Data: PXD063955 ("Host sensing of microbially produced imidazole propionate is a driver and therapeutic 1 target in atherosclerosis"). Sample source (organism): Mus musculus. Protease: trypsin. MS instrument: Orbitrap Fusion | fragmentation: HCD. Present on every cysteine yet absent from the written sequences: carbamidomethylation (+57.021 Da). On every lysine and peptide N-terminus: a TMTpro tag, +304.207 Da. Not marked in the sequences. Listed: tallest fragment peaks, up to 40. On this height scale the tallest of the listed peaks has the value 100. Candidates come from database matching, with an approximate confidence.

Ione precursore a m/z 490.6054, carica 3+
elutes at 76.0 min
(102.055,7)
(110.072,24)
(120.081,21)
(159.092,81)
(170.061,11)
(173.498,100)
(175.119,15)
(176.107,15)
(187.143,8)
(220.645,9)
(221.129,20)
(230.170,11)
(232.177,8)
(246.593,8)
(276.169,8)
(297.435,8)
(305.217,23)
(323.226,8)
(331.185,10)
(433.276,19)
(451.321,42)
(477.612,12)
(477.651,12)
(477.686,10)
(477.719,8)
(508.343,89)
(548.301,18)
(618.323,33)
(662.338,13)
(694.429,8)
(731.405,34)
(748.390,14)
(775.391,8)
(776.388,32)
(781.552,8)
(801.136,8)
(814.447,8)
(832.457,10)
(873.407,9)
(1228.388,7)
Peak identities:
159.092  immonium W
305.217  intact tag
433.276  b1
451.321  y1
508.343  y2
548.301  b2
662.338  b3
694.429  y3
748.390  a4
776.388  b4
Likeliest peptide: QDNNWGK (confidence 99%)
Mods: only the fixed ones
Theoretical neutral mass: 1468.7920 Da
Error: +1.6 ppm
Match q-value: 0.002
Protein's organism: Mus musculus
Observed mass: 1468.794 Da
Stretches of unproven order: none